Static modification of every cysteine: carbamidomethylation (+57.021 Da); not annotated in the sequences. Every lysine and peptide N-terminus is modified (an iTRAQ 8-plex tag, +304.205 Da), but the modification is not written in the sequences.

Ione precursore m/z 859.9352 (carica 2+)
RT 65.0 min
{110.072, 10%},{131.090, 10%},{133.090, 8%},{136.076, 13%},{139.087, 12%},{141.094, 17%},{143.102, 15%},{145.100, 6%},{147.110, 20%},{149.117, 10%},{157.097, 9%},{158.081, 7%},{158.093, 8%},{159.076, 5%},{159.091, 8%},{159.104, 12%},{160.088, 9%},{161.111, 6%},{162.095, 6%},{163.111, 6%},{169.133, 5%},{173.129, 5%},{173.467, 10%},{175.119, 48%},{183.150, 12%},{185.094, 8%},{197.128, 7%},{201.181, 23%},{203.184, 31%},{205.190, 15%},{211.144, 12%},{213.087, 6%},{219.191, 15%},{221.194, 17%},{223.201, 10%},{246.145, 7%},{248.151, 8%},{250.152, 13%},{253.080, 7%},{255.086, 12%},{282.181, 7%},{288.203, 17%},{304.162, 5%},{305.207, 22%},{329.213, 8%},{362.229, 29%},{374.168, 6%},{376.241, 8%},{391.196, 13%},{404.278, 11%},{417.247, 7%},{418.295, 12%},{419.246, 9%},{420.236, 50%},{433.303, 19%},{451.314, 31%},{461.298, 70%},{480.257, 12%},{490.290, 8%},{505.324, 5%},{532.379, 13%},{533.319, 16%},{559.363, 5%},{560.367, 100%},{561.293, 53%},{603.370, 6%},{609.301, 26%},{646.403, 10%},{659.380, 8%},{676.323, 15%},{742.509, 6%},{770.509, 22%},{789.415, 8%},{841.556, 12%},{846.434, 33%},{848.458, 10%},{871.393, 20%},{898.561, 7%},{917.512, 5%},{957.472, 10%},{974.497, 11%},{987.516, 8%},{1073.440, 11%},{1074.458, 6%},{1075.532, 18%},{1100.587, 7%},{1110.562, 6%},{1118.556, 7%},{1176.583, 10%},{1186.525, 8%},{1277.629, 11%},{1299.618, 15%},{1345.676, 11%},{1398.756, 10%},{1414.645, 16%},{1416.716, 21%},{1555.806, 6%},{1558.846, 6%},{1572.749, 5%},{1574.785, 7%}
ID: DLLSDFDEFSAR
How sure: 0.90
Next best: none in contention
Mods: only the fixed ones; Monoisotopic mass: 1717.8466 Da; Precursor mass error: +5.4 ppm; Backbone bonds with an ion: 7 of 11; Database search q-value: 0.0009; Peptide ends: one end was not made by the enzyme
Peak assignments:
420.24 b1
175.12 y1
609.30 y5
871.39 y7
533.32 b2
1299.62 y11
480.26 y4
1073.44 y9
646.40 b3
848.46 b5
1186.53 y10
158.09 y1-NH3
1110.56 b7
505.32 a2

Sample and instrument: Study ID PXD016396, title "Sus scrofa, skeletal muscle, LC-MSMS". The sample was sourced from Sus scrofa domesticus. The sample: run type: fraction series; strain: Duroc x Landrace x Large White crossbred; material: longissimus dorsi skeletal muscle; multiplexed diets: control (1.31% lysine), lysine deficiency (0.83% lysine), lysine rescue, pooled reference; fraction: 10. The sample was digested using trypsin. Fragmentation: HCD; instrument: Orbitrap Fusion.